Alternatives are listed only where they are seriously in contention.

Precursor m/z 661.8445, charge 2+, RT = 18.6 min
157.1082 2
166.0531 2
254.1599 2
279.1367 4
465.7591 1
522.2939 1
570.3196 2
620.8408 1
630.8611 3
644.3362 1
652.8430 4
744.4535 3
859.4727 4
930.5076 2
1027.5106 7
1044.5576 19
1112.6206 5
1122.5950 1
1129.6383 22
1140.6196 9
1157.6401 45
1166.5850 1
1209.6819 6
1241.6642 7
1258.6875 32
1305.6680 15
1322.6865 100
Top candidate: RPAKYKDANIM[Oxidation] (90%)
Mods: oxidation on M11
Chemical formula: C57H95N17O17S
Monoisotopic mass: 1321.6813 Da
Explained intensity: 73%
Bonds covered: 7 of 10
Protein match: Adenomatous polyposis coli protein (APC, P25054)
Position in protein: 733-743
Taxon: Homo sapiens
Neutral mass: 1321.674 Da
Residues the ladder does not order: A3-K6
Annotation:
166.0531	y1 +M[Oxidation]
279.1367	y2 +I
1166.5850	y10
254.1599	b2 +RP
744.4535	b6
859.4727	b7 +D
930.5076	b8 +A
465.7591	b8^2
1044.5576	b9 +N
1157.6401	b10 +I
1140.6196	b10-NH3
570.3196	b10-H2O^2
1129.6383	a10
652.8430	parent-H2O^2
1322.6865	parent

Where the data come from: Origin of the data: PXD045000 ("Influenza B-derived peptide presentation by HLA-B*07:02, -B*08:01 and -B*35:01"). Sample: Homo sapiens. The sample: strain: C1R.B*07:02; material: B-lymphoblastoid cells; genotype: transfected with HLA-B*07:02; treatment: uninfected; extract: HLA class I peptides immunopurified with W6/32 antibody; fraction: pool 1. Digestion enzyme: none used. The instrument in this experiment was Q Exactive.